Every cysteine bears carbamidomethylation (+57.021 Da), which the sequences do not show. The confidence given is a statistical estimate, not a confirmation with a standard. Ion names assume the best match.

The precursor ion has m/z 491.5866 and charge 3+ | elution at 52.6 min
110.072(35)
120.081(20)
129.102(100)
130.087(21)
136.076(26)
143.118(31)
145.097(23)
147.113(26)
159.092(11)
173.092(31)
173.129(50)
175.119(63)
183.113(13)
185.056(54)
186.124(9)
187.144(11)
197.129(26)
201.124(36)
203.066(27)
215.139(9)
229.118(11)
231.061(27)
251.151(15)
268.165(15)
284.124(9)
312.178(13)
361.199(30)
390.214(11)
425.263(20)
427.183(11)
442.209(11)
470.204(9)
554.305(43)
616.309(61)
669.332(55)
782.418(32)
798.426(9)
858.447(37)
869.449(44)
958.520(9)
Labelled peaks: y1+ at 147.113; y3+ at 390.214; y5+ at 616.309; y8+ at 858.447; b2+ at 231.061; y1-H2O+ at 129.102; y1-NH3+ at 130.087; b4-H2O+ at 427.183; a2+ at 203.066; internal PEG at 284.124; internal PEGW at 470.204; imm W at 159.092
Peptide: DDLTAVGGKPEGWK, probability 0.90
Modified residues: none
Theoretical neutral mass: 1471.7307 Da
Explained intensity: 32%
Bond coverage: 5 of 13
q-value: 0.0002
Precursor neutral mass: 1471.738 Da
Order not fixed by the main ion series: L3-V6, G7-K9, P10-E11, G12-W13

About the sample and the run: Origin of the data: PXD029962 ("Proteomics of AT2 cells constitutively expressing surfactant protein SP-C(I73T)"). The sample was sourced from Mus musculus. Sample details: strain: C57BL/6J; material: isolated lung alveolar type 2 cells; genotype: Sftpc I73T knock-in (I73T/CreERT). The peptides result from digestion with trypsin. MS/MS on Q Exactive HF, fragmentation by HCD.